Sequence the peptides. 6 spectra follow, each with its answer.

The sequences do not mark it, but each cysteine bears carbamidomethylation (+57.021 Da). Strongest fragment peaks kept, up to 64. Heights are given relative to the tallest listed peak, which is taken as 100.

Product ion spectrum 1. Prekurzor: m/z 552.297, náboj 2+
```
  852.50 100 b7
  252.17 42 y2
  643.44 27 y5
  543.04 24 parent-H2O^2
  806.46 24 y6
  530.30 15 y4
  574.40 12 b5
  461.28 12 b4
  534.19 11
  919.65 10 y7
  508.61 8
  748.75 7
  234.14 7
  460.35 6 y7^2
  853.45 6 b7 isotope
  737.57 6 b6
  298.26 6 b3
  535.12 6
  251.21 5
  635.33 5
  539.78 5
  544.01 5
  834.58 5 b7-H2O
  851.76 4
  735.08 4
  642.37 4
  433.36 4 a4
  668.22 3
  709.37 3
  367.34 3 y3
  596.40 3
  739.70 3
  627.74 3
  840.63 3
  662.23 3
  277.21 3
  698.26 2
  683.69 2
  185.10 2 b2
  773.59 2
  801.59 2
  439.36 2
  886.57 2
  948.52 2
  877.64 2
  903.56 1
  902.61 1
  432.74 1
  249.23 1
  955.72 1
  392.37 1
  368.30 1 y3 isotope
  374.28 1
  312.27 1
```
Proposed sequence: SPLYIYDPK(+8.01)
Estimated probability: 0.99
Not ruled out: -

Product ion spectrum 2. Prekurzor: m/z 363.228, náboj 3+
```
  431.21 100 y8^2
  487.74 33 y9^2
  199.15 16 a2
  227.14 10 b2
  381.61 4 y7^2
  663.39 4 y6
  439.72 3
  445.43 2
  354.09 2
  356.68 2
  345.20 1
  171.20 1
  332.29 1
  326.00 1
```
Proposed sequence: ILVVGAEK(+8.01)DK(+8.01)
Estimated probability: 0.90
Not ruled out: -

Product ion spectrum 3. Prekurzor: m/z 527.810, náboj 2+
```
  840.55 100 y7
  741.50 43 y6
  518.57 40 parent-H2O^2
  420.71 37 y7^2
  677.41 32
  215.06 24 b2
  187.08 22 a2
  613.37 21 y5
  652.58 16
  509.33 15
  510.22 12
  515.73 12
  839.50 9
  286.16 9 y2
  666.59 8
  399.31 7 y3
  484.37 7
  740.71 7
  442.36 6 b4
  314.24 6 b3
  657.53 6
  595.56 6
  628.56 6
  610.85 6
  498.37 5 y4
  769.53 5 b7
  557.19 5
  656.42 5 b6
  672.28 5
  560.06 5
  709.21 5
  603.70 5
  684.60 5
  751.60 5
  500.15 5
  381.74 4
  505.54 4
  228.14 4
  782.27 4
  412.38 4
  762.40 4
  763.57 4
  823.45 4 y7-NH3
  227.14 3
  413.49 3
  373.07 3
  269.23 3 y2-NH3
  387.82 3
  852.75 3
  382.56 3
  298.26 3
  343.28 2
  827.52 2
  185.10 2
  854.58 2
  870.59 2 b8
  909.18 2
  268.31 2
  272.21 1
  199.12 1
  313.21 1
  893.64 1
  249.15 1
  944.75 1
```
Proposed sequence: TIVQDVLTR(+10.01)
Estimated probability: 0.99
Not ruled out: -

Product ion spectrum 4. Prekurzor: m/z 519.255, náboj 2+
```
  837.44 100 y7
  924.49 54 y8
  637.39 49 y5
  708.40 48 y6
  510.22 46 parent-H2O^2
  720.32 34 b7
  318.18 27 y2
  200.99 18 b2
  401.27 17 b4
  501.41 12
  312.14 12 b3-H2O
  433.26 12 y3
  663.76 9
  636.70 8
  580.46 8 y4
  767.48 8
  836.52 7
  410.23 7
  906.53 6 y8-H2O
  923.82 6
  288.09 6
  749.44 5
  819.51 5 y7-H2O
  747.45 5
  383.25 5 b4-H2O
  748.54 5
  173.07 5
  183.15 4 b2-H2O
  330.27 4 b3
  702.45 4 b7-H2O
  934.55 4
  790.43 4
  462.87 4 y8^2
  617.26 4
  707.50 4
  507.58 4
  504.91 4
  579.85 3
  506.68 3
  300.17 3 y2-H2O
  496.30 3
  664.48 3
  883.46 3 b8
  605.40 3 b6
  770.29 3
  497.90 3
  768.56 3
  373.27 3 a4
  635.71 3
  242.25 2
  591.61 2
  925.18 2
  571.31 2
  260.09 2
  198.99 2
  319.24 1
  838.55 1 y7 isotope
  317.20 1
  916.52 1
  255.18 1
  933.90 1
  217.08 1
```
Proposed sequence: ISEAGFDYK(+8.01)
Estimated probability: 0.99
Not ruled out: -

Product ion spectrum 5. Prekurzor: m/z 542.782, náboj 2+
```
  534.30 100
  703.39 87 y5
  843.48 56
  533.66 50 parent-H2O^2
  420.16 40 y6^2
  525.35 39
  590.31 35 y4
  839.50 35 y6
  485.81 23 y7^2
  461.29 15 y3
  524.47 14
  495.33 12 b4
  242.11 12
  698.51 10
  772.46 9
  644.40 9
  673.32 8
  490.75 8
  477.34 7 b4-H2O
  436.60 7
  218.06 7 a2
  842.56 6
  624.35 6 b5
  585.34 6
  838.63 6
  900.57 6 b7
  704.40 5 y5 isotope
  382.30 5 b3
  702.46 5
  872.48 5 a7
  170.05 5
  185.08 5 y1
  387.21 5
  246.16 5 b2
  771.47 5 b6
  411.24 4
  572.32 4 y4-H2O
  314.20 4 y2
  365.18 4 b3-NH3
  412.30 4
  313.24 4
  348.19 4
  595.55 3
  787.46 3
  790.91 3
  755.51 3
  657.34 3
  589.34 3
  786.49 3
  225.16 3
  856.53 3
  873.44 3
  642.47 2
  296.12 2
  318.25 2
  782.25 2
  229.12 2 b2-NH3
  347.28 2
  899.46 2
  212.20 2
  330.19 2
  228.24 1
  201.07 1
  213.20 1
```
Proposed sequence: NMK(+8.01)LEFER(+10.01)
Estimated probability: 0.99
Not ruled out: -

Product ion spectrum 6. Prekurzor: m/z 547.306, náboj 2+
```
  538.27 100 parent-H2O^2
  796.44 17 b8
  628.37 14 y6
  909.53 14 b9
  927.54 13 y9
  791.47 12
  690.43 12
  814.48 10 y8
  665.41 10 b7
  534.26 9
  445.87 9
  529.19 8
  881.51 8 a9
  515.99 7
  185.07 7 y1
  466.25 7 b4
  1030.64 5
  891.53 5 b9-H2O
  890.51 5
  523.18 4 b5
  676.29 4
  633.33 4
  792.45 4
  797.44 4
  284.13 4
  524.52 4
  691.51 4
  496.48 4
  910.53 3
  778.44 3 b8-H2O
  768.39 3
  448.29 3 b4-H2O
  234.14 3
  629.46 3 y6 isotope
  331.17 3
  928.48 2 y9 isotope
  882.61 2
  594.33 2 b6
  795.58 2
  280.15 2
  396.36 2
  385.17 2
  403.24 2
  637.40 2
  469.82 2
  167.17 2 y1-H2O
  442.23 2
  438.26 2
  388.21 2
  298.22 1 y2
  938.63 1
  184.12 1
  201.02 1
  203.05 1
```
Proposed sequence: R(+10.01)IGEGAAMLR(+10.01)
Estimated probability: 0.99
Not ruled out: -

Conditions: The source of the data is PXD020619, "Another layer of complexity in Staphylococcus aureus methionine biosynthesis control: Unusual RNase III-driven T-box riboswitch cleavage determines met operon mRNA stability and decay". The sample was obtained from Staphylococcus aureus subsp. aureus str. Newman. Proteolysis: trypsin. Fragments were measured at unit resolution, so match them within 0.5 m/z.